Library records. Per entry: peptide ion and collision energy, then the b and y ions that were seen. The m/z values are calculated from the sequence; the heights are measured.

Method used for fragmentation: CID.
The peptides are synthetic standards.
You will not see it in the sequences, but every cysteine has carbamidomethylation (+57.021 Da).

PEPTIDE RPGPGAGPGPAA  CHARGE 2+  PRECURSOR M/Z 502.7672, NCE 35
161.0921 1 y(2)
254.1611 17 b(2)
258.1448 7 y(3)
297.1613 1 b(7)(2+)
311.1826 1 b(3)
315.1663 1 y(4)
345.6877 1 b(8)(2+)
374.1985 2 b(9)(2+)
408.2354 1 b(4)
412.2191 13 y(5)
422.7249 12 b(10)(2+)
458.2434 100 b(11)(2+)
465.2568 1 b(5)
469.2405 11 y(6)
536.2939 12 b(6)
540.2776 1 y(7)
593.3154 14 b(7)
597.2991 1 y(8)
690.3682 1 b(8)
694.3519 1 y(9)
747.3896 13 b(9)
751.3734 16 y(10)
844.4424 1 b(10)
848.4261 1 y(11)
915.4796 1 b(11)

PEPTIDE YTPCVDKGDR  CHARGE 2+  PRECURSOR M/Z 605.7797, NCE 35
175.1190 1 y(1)
265.1183 2 b(2)
290.1459 1 y(2)
345.1825 1 y(6)(2+)
347.1674 1 y(3)
362.1711 1 b(3)
425.1978 1 y(7)(2+)
432.6996 1 b(7)(2+)
461.2104 1 b(8)(2+)
473.7242 100 y(8)(2+)
475.2623 9 y(4)
518.7239 1 b(9)(2+)
522.2017 1 b(4)
524.2480 4 y(9)(2+)
590.2892 3 y(5)
621.2701 1 b(5)
689.3577 3 y(6)
736.2971 2 b(6)
849.3883 1 y(7)
864.3920 1 b(7)
921.4135 1 b(8)
946.4411 16 y(8)
1036.4404 4 b(9)
1047.4888 1 y(9)

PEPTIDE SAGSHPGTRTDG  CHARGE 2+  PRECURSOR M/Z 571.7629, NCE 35
216.0979 1 b(3)
292.1139 1 y(3)
303.1299 2 b(4)
348.1590 1 b(8)(2+)
352.1721 2 y(7)(2+)
420.7016 11 y(8)(2+)
426.2096 3 b(9)(2+)
440.1888 35 b(5)
448.2150 2 y(4)
464.2176 6 y(9)(2+)
476.7334 6 b(10)(2+)
492.7283 23 y(10)(2+)
528.2469 8 y(11)(2+)
534.2469 16 b(11)(2+)
537.2416 7 b(6)
549.2627 6 y(5)
594.2631 1 b(7)
606.2842 6 y(6)
695.3107 1 b(8)
703.3369 100 y(7)
840.3959 11 y(8)
851.4119 1 b(9)
927.4279 3 y(9)
952.4595 1 b(10)
984.4493 3 y(10)

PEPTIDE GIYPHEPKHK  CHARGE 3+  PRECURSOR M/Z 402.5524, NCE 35
142.5895 1 y(2)(2+)
147.1128 1 y(1)
171.1128 18 b(2)
255.1634 4 y(4)(2+)
284.1717 2 y(2)
319.6847 1 y(5)(2+)
334.1761 9 b(3)
388.2141 33 y(6)(2+)
397.6952 1 b(7)(2+)
412.2667 1 y(3)
431.2289 1 b(4)
436.7405 40 y(7)(2+)
461.7427 1 b(8)(2+)
509.3195 87 y(4)
518.2722 100 y(8)(2+)
530.2722 6 b(9)(2+)
568.2878 1 b(5)
574.8142 1 y(9)(2+)
638.3621 1 y(5)
697.3304 2 b(6)
775.4210 1 y(6)
872.4737 1 y(7)
922.4781 1 b(8)

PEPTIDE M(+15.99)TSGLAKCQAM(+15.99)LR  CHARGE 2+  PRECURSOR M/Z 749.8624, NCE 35
249.0903 8 b(2)
288.2030 5 y(2)
336.1224 2 b(3)
353.1836 1 b(7)(2+)
393.1439 5 b(4)
397.6860 1 y(6)(2+)
433.1989 2 b(8)(2+)
435.2384 10 y(3)
461.7335 7 y(7)(2+)
497.2282 10 b(9)(2+)
497.2520 10 y(8)(2+)
506.2279 20 b(5)
506.2755 20 y(4)
553.7941 6 y(9)(2+)
577.2650 15 b(6)
582.3048 15 y(10)(2+)
606.2645 2 b(11)(2+)
625.8209 53 y(11)(2+)
634.3341 23 y(5)
676.3447 25 y(12)(2+)
705.3600 38 b(7)
794.3647 100 y(6)
865.3906 7 b(8)
922.4597 60 y(7)
993.4492 81 b(9)
993.4968 81 y(8)
1064.4863 5 b(10)
1106.5809 6 y(9)
1163.6024 16 y(10)
1211.5217 4 b(11)
1250.6344 8 y(11)
1324.6058 7 b(12)
1351.6820 2 y(12)

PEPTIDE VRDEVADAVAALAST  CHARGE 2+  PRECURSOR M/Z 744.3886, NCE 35
256.1768 2 b(2)
278.1347 2 y(3)
371.2037 1 b(3)
391.2187 6 y(4)
393.1931 1 b(7)(2+)
428.7116 2 b(8)(2+)
462.2558 5 y(5)
478.2458 2 b(9)(2+)
500.2463 5 b(4)
513.7643 6 b(10)(2+)
533.2930 11 y(6)
549.2829 34 b(11)(2+)
599.3148 11 b(5)
605.8250 82 b(12)(2+)
632.3614 12 y(7)
641.3435 100 b(13)(2+)
670.3519 12 b(6)
684.8595 69 b(14)(2+)
703.3985 3 y(8)
785.3788 8 b(7)
818.4254 1 y(9)
856.4159 11 b(8)
889.4625 3 y(10)
955.4843 44 b(9)
988.5309 1 y(11)
1026.5215 24 b(10)
1097.5586 36 b(11)
1117.5735 1 y(12)
1210.6426 30 b(12)
1232.6005 1 y(13)
1281.6797 15 b(13)
1368.7118 1 b(14)
1388.7015 1 y(14)

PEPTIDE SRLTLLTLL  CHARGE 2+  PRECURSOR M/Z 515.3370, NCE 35
244.1404 1 b(2)
245.1860 13 y(2)
286.1818 1 b(5)(2+)
346.2336 15 y(3)
357.2245 1 b(3)
393.2476 11 b(7)(2+)
449.7896 100 b(8)(2+)
458.2722 5 b(4)
459.3177 8 y(4)
471.8210 1 y(8)(2+)
571.3562 8 b(5)
572.4018 4 y(5)
673.4495 1 y(6)
684.4403 31 b(6)
785.4880 35 b(7)
786.5335 13 y(7)
898.5720 20 b(8)

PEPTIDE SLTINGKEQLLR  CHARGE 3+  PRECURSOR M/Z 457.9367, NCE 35
175.1190 1 y(1)
201.1234 9 b(2)
201.1472 9 y(3)(2+)
265.1765 1 y(4)(2+)
288.2030 1 y(2)
302.1711 3 b(3)
329.6978 1 y(5)(2+)
357.7109 2 b(7)(2+)
393.7452 1 y(6)(2+)
401.2871 2 y(3)
415.2551 1 b(4)
422.2322 4 b(8)(2+)
422.2560 4 y(7)(2+)
479.2774 16 y(8)(2+)
486.2614 1 b(9)(2+)
529.2980 1 b(5)
529.3456 1 y(4)
535.8195 11 y(9)(2+)
542.8035 1 b(10)(2+)
586.3195 100 b(6)
586.3433 100 y(10)(2+)
599.3455 1 b(11)(2+)
642.8853 1 y(11)(2+)
658.3882 1 y(5)
714.4145 1 b(7)
786.4832 1 y(6)
843.4570 1 b(8)
843.5047 1 y(7)
957.5476 1 y(8)
971.5156 1 b(9)

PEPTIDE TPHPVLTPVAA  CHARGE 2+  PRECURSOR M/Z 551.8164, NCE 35
161.0921 2 y(2)
199.1077 1 b(2)
260.1605 1 y(3)
323.1896 1 b(6)(2+)
336.1666 1 b(3)
357.2133 14 y(4)
373.7134 1 b(7)(2+)
422.2398 3 b(8)(2+)
433.2194 1 b(4)
458.2609 18 y(5)
471.7740 19 b(9)(2+)
507.2926 100 b(10)(2+)
532.2878 2 b(5)
571.3450 1 y(6)
645.3719 8 b(6)
670.4134 1 y(7)
746.4196 16 b(7)
767.4662 1 y(8)
843.4723 1 b(8)
904.5251 1 y(9)
942.5407 19 b(9)
1013.5778 1 b(10)

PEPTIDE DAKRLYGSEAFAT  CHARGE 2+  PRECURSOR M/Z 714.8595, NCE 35
315.1663 1 b(3)
338.1711 1 y(3)
374.2110 1 b(6)(2+)
409.2082 1 y(4)
446.2378 1 b(8)(2+)
471.2674 4 b(4)
538.2507 3 y(5)
546.2776 18 b(10)(2+)
557.7800 1 y(10)(2+)
584.3515 12 b(5)
619.8118 53 b(11)(2+)
621.8275 4 y(11)(2+)
625.2828 1 y(6)
655.3304 100 b(12)(2+)
657.3461 15 y(12)(2+)
682.3043 2 y(7)
747.4148 19 b(6)
804.4363 6 b(7)
845.3676 3 y(8)
891.4683 4 b(8)
958.4517 1 y(9)
1020.5109 12 b(9)
1091.5480 18 b(10)
1114.5527 3 y(10)
1238.6165 6 b(11)
1242.6477 1 y(11)
1309.6536 1 b(12)